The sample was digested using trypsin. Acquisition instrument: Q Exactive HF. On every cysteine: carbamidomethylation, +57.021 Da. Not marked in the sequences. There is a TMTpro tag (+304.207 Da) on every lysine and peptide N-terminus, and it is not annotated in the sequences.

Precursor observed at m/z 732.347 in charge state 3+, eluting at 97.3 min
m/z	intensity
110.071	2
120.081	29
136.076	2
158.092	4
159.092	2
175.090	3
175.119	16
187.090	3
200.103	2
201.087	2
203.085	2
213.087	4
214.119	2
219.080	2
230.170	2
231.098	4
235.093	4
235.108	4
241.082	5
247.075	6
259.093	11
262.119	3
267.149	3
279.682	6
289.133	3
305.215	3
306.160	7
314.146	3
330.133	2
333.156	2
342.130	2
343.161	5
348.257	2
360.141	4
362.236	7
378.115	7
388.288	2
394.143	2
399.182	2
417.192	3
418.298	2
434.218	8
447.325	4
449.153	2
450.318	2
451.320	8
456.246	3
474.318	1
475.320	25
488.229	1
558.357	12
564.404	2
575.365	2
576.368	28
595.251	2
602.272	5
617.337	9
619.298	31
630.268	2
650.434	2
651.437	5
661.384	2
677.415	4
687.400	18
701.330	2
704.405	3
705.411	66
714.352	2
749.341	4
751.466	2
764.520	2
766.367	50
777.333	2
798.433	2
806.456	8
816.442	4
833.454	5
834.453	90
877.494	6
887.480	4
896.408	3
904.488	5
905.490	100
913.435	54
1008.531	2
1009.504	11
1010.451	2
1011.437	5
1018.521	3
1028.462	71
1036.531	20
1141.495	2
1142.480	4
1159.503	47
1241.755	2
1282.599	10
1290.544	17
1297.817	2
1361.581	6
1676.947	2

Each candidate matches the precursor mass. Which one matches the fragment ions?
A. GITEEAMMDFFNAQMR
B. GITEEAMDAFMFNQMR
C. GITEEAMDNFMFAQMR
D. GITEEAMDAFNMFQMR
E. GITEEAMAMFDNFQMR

Answer: A

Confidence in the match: 99%
What each peak is: 905.490 b6+, 834.453 b5+, 1028.462 y8+, 705.411 b4+, 913.435 y7+, 766.367 y6+, 1159.503 y9+, 619.298 y5+, 120.081 imm. F, 576.368 b3+, 475.320 b2+, 1036.531 b7+, 687.400 b4-H2O+, 1290.544 y10+, 175.119 y1+, 558.357 b3-H2O+, 259.093 int(EE), 1282.599 b9+, 806.456 a5+, 434.218 y3+, 362.236 b1+, 306.160 y2+, 378.115 int(MMD), 877.494 a6+, 247.075 int(MD), 1361.581 y11+, 602.272 y5-NH3+, 1011.437 y8-NH3+, 241.082 int(EE-H2O), 887.480 b6-H2O+, 158.092 y1-NH3+, 816.442 b5-H2O+, 749.341 y6-NH3+, 360.141 int(TEE), 447.325 a2+, 213.087 int(TE-H2O), 677.415 a4+, 231.098 int(TE), 1142.480 y9-NH3+, 896.408 y7-NH3+, 417.192 y3-NH3+, 305.215 whole tag, 175.090 int(AM-CO), 262.119 int(FN), 1018.521 b7-H2O+, 289.133 y2-NH3+, 314.146 int(NAQ), 1141.495 y9-H2O+, 333.156 int(FNA), 394.143 int(MDF), 203.085 int(AM), 1010.451 y8-H2O+, 1008.531 a7+, 201.087 int(EA), 342.130 int(TEE-H2O), 449.153 int(AMMD), 219.080 int(MD-CO), 200.103 int(AQ), 488.229 y4-NH3+